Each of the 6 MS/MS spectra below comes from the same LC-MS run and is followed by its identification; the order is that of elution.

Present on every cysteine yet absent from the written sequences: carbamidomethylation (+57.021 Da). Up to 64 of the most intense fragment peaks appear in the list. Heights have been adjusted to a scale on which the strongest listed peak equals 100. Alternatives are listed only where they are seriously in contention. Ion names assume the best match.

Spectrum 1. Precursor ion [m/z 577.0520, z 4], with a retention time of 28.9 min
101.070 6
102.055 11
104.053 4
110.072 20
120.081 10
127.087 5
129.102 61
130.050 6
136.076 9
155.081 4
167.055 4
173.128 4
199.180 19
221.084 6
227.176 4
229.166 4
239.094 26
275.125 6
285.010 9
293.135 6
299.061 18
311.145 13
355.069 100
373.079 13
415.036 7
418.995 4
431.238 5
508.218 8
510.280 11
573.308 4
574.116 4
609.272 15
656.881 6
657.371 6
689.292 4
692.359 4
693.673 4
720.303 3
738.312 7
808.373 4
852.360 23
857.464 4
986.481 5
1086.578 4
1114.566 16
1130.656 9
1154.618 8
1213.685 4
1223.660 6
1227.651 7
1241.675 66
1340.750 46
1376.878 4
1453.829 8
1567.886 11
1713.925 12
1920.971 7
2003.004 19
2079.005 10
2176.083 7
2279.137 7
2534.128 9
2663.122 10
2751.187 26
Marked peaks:
1241.68,b(11)
1340.75,b(12)
852.36,y(7)
110.07,Imm-H
199.18,a(2)
609.27,y(5)
102.06,Imm-E
1567.89,b(14)
2079.01,y(18)
1453.83,b(13)
508.22,y(4)
738.31,y(6)
101.07,Imm-Q
275.13,y(2)-H2O
1223.66,b(11)-H2O
293.14,y(2)
227.18,b(2)
1213.69,a(11)
693.67,y(18)^3
720.30,y(6)-H2O
Possible peptides:
1) LIKTVETRDGQVINETSQHH (confidence 0.90)

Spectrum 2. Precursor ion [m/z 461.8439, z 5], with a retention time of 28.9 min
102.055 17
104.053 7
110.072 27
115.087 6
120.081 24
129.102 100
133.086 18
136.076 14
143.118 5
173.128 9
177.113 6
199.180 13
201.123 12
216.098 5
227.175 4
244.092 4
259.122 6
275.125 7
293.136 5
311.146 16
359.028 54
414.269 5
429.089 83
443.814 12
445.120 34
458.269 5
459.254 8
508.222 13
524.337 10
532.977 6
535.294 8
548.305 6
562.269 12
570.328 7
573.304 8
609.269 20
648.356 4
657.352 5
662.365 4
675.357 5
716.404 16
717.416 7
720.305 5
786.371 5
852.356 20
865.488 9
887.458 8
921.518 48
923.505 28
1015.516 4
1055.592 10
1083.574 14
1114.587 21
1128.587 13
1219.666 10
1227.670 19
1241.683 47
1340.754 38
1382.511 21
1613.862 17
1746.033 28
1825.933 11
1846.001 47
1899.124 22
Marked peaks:
1241.68,b(11)
1340.75,b(12)
110.07,Imm-H
852.36,y(7)
609.27,y(5)
102.06,Imm-E
508.22,y(4)
199.18,a(2)
275.13,y(2)-H2O
548.31,b(10)-H2O^2
720.31,y(6)-H2O
293.14,y(2)
662.37,b(12)-NH3^2
227.18,b(2)
Possible peptides:
1) LIKTVETRDGQVINETSQHH (confidence 0.90)

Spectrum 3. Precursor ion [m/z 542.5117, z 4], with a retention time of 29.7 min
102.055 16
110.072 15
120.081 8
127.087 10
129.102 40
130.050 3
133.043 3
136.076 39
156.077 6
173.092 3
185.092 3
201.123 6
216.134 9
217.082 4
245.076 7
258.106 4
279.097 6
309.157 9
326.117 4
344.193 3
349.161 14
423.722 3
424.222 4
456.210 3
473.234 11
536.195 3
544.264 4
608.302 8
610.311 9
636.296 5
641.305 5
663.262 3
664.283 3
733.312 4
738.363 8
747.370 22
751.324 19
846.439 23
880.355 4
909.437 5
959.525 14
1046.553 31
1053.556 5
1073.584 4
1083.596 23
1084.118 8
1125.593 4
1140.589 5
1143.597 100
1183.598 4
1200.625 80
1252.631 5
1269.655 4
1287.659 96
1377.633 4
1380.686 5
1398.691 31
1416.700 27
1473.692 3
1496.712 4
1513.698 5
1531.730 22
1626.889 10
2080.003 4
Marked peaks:
1143.60,y(9)
1287.66,y(11)
1200.63,y(10)
136.08,Imm-Y
1046.55,y(8)
1398.69,y(12)-H2O
1416.70,y(12)
846.44,y(6)
747.37,y(5)
1531.73,y(13)
751.32,b(6)
102.06,Imm-E
110.07,Imm-H
959.53,y(7)
473.23,b(4)
610.31,y(4)
216.13,b(2)
120.08,Imm-F
608.30,a(5)
245.08,internal DE
279.10,internal YD
201.12,internal SI
636.30,b(5)
217.08,internal ES
1125.59,y(9)-H2O
1269.66,y(11)-H2O
258.11,internal QE
2080.00,y(17)
326.12,y(2)
1183.60,y(10)-NH3
733.31,b(6)-H2O
344.19,b(3)
185.09,internal PS
456.21,b(4)-NH3
423.72,y(6)^2
133.04,Imm-C(cam)
536.20,internal QEYD
Possible peptides:
1) SKQEYDESGPSIVHRKCF (confidence 0.99)

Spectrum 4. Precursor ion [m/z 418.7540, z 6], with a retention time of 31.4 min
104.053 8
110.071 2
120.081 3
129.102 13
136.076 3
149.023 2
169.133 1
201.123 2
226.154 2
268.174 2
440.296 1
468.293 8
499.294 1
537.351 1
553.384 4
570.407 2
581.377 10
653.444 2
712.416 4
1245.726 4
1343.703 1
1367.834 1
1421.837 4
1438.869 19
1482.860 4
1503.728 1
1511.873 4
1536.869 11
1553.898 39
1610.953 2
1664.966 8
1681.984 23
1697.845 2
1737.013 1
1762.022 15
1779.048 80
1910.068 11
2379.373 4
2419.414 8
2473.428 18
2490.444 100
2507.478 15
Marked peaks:
1779.05,y(15)
1553.90,y(13)
1681.98,y(14)
1438.87,y(12)
2507.48,p
1762.02,y(15)-NH3
1910.07,y(16)
1536.87,y(13)-NH3
581.38,b(5)-NH3
104.05,Imm-M
468.29,b(4)-NH3
1664.97,y(14)-NH3
2379.37,y(20)
1421.84,y(12)-NH3
712.42,b(12)^2
226.15,internal PK
268.17,b(2)-NH3
201.12,internal VT
Possible peptides:
1) KRVTIMPKDIQLARRIRGERA (confidence 0.90)

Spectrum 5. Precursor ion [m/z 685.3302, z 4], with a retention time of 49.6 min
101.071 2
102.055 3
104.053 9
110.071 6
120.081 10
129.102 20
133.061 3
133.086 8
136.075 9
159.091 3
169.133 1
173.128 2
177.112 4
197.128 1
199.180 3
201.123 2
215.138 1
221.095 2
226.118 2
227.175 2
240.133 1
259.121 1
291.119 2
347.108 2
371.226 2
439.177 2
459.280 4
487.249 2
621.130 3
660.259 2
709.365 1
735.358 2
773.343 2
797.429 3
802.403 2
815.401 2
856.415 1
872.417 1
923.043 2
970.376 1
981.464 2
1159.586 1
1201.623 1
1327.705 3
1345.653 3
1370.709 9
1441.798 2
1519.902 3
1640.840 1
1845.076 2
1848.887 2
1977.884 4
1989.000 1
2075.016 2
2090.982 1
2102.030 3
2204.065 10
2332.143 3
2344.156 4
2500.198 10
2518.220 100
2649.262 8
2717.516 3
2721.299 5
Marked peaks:
2518.22,b(21)
2500.20,b(21)-H2O
136.08,Imm-Y
104.05,Imm-M
2649.26,b(22)
102.06,Imm-E
1327.71,b(11)
660.26,b(5)
101.07,Imm-Q
1848.89,y(16)-H2O
773.34,b(6)
221.10,y(2)
1640.84,b(14)
970.38,y(8)
872.42,b(7)
Possible peptides:
1) [Acetyl]-MDKNELVQKAKLAEQAERYDDMA (confidence 0.90)

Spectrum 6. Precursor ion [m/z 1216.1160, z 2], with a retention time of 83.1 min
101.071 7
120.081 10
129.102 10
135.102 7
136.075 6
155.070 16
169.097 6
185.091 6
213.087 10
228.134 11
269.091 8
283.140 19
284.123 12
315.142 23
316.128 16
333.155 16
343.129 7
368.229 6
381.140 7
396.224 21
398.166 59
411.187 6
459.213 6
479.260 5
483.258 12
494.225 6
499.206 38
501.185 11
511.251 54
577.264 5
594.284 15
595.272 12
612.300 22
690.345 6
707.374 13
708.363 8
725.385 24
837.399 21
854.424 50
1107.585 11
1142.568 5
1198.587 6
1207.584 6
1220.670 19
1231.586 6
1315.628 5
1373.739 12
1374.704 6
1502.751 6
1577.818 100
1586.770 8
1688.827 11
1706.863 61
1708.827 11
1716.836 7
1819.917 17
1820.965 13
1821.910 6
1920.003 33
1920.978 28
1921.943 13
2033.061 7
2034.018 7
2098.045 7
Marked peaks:
1577.82,y(13)
1706.86,y(14)
398.17,b(4)
511.25,b(5)
854.42,b(8)
1920.98,y(16)
725.39,b(7)
315.14,y(2)-H2O
612.30,b(6)
396.22,internal PANI
837.40,b(8)-NH3
1220.67,y(10)
283.14,internal PAN
1819.92,y(15)
316.13,y(2)-NH3
333.16,y(2)
594.28,b(6)-H2O
707.37,b(7)-H2O
284.12,b(3)
483.26,a(5)
595.27,b(6)-NH3
228.13,internal NI
1688.83,y(14)-H2O
1107.59,y(9)
120.08,Imm-F
213.09,b(2)
708.36,b(7)-NH3
381.14,b(4)-NH3
101.07,Imm-Q
494.23,b(5)-NH3
185.09,a(2)
169.10,internal PA
1207.58,p-NH3^2
Possible peptides:
1) DPANITLEPMEIRTFLASVQW (confidence 0.99)

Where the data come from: The sample was obtained from Homo sapiens. The study asks whether the peptide hormone content of the human jejunum changes after total gastrectomy, which could explain the raised plasma GLP-1 and PYY seen after surgery. Jejunal biopsies taken at surgery were compared with endoscopic biopsies from the same site after surgery, using intact-peptide LC-MS/MS. The sample: material: jejunum biopsy tissue; extract: peptides, guanidine HCl homogenate, acetonitrile precipitation, HLB solid phase extraction, reduced and alkylated. These are peptides measured without any protease digest. The instrument was Q Exactive.